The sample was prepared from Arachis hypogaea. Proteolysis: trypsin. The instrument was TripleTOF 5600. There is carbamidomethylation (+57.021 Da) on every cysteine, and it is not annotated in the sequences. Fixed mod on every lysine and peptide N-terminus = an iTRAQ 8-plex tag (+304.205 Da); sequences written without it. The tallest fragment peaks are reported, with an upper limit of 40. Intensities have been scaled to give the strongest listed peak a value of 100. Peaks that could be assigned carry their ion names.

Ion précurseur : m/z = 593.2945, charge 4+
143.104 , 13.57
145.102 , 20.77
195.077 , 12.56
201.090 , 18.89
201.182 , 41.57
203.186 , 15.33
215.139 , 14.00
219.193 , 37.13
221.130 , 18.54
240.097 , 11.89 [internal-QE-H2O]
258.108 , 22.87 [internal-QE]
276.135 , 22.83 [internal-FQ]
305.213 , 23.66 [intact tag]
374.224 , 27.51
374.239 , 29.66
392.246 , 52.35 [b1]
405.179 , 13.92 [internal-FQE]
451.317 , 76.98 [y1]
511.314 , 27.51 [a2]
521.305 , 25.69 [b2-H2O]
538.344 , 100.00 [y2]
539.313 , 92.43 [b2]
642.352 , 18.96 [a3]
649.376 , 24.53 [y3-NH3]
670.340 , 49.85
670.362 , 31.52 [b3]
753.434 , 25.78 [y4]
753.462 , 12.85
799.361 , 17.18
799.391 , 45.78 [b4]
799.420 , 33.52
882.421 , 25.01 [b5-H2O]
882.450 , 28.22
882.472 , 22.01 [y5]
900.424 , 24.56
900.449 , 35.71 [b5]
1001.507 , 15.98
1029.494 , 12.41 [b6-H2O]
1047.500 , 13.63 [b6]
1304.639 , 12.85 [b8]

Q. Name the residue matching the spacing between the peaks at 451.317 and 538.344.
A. A difference of 87.027 is observed; it matches serine (S), residue mass 87.032.

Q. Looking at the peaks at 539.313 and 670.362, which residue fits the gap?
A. Gap: 131.049 | Match: methionine (M) | Residue mass: 131.040

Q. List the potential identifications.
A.
1. SFMETFQEIAESQSK, probability 99%

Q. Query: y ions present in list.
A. y1, y2, y4 and y5.

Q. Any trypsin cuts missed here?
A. None.